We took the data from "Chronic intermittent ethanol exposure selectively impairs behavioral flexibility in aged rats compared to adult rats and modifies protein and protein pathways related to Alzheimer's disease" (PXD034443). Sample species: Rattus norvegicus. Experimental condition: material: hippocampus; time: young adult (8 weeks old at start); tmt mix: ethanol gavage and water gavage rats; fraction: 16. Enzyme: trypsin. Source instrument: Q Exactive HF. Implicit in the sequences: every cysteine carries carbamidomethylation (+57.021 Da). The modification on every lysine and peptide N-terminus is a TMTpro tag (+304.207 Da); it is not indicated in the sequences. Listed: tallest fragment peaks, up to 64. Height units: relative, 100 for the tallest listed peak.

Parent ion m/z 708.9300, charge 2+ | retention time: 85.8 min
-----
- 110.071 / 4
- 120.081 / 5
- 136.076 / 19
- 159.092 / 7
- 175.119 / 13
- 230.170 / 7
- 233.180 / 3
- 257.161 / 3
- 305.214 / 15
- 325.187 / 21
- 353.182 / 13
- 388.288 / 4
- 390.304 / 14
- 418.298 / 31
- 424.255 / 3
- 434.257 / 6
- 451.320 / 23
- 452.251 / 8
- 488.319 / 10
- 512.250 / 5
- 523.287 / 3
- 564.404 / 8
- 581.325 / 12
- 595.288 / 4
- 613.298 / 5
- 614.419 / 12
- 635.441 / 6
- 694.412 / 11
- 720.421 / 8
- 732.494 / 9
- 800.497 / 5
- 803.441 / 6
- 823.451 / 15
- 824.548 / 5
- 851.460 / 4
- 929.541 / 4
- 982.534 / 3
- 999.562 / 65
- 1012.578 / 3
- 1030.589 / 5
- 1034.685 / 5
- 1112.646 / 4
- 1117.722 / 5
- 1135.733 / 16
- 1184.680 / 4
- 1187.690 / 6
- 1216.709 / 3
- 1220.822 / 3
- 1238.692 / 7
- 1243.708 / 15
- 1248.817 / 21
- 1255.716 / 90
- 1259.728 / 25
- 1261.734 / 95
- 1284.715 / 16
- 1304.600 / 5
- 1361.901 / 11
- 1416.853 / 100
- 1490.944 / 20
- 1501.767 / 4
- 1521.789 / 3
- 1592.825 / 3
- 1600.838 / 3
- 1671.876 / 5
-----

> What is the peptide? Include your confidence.
* LPVWETIVR, near certain

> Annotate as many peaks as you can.
175.119 [y1]; 488.319 [y4]; 803.441 [y6]; 999.562 [y8]; 418.298 [b1]; 614.419 [b3]; 800.497 [b4]; 929.541 [b5]; 1030.589 [b6]; 257.161 [y2-NH3]; 982.534 [y8-NH3]; 1012.578 [b6-H2O]; 390.304 [a1]; 1416.853 [prec]; 512.250 [PVWE internal]; 613.298 [PVWET internal]; 159.092 [immonium W]; 305.214 [intact tag]